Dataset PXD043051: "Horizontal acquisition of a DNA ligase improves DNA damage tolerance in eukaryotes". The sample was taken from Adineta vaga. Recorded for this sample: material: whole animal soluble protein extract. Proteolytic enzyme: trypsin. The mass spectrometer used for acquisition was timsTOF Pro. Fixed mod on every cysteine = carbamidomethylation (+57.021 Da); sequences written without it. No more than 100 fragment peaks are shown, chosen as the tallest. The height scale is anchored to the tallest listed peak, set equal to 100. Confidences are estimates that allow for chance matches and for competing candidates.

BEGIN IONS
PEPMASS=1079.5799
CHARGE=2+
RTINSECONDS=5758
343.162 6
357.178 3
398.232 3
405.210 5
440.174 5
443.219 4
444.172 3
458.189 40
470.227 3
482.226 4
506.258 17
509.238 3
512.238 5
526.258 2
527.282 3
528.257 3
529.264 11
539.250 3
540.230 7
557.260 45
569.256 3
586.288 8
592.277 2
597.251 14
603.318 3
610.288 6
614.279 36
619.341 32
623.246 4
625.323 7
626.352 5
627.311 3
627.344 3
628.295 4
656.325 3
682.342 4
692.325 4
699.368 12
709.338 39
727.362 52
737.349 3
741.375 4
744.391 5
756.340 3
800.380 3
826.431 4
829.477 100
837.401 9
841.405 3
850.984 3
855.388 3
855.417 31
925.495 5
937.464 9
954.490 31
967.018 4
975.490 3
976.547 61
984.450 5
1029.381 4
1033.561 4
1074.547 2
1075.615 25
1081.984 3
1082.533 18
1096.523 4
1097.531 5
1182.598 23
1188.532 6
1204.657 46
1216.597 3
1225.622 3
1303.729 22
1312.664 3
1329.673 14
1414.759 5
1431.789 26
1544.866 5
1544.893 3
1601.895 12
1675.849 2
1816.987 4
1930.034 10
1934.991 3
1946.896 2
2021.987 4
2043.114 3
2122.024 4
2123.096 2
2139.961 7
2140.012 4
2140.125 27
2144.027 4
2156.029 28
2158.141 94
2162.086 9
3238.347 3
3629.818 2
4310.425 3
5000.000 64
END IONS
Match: DLNDVGIQVEVFPILTETR 99%
Mods: none
Formula: C96H156N24O32
Precursor error: +6.3 ppm
Intensity explained: 67%
Backbone bonds with an ion: 15 of 18
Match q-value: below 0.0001
Labelled peaks:
343.162 b3+
357.178 int(QVE)
405.210 y3+
440.174 b4-H2O+
458.189 b4+
506.258 y4+
529.264 a5+
539.250 b5-H2O+
540.230 b5-NH3+
557.260 b5+
586.288 a6+
597.251 b6-NH3+
614.279 b6+
619.341 y5+
699.368 a7+
727.362 b7+
829.477 y7+
850.984 y15++
855.417 b8+
937.464 b9-NH3+
954.490 b9+
976.547 y8+
1075.615 y9+
1182.598 b11+
1204.657 y10+
1303.729 y11+
1329.673 b12+
1414.759 y12-NH3+
1431.789 y12+
1544.866 y13+
1601.895 y14+
1930.034 y17+
2043.114 y18+
2158.141 parent+